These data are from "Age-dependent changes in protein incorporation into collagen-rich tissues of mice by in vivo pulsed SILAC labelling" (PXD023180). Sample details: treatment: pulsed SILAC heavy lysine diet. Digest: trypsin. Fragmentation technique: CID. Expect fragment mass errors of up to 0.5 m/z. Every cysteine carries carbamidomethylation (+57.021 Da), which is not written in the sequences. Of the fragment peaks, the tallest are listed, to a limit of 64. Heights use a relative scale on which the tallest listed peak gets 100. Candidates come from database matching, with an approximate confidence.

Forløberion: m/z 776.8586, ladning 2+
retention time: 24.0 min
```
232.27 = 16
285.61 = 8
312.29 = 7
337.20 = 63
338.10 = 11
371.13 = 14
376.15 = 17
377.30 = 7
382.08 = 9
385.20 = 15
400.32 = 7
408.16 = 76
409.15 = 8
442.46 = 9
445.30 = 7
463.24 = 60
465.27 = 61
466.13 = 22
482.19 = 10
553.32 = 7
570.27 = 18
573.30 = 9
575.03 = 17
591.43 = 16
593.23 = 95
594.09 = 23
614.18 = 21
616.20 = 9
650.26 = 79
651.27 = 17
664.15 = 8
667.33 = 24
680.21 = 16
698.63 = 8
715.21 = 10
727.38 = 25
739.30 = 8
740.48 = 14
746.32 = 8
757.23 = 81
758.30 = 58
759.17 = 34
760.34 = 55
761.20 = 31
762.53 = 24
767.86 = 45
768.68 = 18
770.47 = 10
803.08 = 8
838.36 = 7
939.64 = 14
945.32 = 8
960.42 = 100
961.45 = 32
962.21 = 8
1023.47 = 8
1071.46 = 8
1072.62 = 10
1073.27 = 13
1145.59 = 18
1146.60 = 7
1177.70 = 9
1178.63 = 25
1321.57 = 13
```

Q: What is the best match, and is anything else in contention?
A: [Gln->pyro-Glu]-QPQAGQGQPSQSGSGR
Confidence: very strong, 99%
Close rivals: -

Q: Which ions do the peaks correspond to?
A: 232.27 = y(2) | 337.20 = b(3) | 376.15 = y(4) | 408.16 = b(4) | 409.15 = b(4) 13C | 445.30 = y(5)-18 | 463.24 = y(5) | 465.27 = b(5) | 466.13 = b(5) 13C | 573.30 = y(6)-18 or y(12)(2+) | 591.43 = y(6) | 593.23 = b(6) | 594.09 = b(6) 13C | 650.26 = b(7) | 651.27 = b(7) 13C | 760.34 = b(8)-18 | 761.20 = b(8)-18 13C | 767.86 = p-18(2+) | 945.32 = b(10)-17 | 960.42 = y(10) | 961.45 = y(10) 13C | 1071.46 = y(11)-17 | 1145.59 = y(12) | 1146.60 = y(12) 13C | 1321.57 = b(14)